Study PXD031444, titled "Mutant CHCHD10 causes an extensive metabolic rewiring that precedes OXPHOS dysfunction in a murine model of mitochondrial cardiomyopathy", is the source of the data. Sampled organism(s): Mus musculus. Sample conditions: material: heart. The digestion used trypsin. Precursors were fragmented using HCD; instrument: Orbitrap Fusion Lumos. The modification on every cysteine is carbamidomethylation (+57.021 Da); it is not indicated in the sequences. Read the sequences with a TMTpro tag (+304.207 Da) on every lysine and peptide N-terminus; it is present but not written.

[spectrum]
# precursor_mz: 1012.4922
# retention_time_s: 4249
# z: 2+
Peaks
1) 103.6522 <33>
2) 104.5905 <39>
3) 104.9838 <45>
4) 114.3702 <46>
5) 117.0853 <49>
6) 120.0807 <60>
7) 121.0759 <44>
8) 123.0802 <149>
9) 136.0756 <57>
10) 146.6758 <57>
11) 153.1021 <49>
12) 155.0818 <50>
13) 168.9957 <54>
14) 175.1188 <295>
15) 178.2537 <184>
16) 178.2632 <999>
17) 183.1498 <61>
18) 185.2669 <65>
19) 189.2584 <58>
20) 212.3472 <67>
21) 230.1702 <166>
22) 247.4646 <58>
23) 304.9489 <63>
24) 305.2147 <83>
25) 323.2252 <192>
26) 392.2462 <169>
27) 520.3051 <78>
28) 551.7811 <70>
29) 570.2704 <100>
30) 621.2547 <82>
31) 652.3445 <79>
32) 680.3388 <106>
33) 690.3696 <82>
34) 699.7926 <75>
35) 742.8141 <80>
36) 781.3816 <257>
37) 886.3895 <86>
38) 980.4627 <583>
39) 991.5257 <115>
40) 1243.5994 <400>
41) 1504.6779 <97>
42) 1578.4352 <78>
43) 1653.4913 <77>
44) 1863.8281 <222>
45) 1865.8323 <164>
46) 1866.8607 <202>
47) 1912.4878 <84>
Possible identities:
1) SQCTPLFMNAYTMR [secure]
Modified residues: only the fixed ones | Mass error: +2.4 ppm | Explained intensity: 31% | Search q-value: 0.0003 | Protein match: Methylthioribulose-1-phosphate dehydratase (Apip, Q9WVQ5) | Residues: 94-107 | Measured neutral mass: 2022.970 Da
What each peak is:
y10 1243.5994
y1 175.1188
b4 781.3816
b1 392.2462
b6 991.5257
b3 680.3388
y4 570.2704
y12 1504.6779
y7 886.3895
tag ion 305.2147
a3 652.3445
b2 520.3051
Imm-F 120.0807
Imm-Y 136.0756